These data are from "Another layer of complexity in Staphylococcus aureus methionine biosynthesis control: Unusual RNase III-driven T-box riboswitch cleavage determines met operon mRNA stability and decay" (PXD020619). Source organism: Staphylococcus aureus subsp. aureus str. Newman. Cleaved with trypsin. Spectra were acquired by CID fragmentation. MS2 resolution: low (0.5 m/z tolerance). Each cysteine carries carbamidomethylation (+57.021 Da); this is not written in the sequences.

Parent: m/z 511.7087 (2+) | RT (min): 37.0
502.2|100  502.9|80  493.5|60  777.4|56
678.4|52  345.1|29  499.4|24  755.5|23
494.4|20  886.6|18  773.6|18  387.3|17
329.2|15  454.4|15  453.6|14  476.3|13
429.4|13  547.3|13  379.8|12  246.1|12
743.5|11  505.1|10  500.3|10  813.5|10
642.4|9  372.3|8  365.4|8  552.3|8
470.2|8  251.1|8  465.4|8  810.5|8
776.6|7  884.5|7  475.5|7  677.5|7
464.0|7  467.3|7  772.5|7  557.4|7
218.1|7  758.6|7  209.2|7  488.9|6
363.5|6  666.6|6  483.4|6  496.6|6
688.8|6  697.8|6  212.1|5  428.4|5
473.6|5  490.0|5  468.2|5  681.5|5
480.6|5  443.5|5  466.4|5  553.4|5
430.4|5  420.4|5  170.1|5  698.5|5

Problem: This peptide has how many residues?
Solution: The peptide is 8 residues long.

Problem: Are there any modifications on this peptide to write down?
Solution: Reportable modification: yes; a heavy SILAC label on R8.

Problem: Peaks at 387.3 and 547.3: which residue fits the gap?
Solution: Measured gap 160.0 versus residue mass 160.0: a match to cysteine (C) with carbamidomethylation.

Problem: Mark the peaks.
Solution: 387.3 [y3 +DSR(+10.01)] | 547.3 [y4 +C] | 678.4 [y5 +M] | 777.4 [y6 +V] | 246.1 [b2 +NM] | 345.1 [b3 +V] | 476.3 [b4 +M] | 218.1 [a2] | 502.9 [precursor-H2O²⁺]

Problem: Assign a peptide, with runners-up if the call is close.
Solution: NMVMCDSR(+10.01), near certain, 99%

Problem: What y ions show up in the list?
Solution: y3, y4, y5 and y6.

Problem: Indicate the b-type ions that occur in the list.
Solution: b2, b3 and b4.

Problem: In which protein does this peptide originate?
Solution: NADP-dependent malic enzyme, malate dehydrogenase (maeB, A0A0H3K8Z1), residues 210 to 217.

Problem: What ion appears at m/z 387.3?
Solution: Assignment for m/z 387.3: y3, i.e. the last 3 residues (DSR), charge 1+.